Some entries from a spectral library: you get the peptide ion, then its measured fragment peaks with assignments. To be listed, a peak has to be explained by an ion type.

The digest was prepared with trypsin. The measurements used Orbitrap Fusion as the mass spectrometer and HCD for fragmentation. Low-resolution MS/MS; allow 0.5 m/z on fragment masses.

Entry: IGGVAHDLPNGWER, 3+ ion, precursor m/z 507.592
- 157.0 (15) [y1-H2O]
- 159.0 (14) [imm W]
- 175.0 (23) [y1]
- 547.3 (18) [y4]
- 562.4 (22) [y9++]
- 650.3 (24) [b7]
- 661.2 (14) [y5]
- 675.8 (13) [y12++]
- 704.5 (100) [y13++]
- 758.4 (30) [y6]
- 759.4 (18) [y6 isotope]
- 986.5 (14) [y8]
Conf.: 99%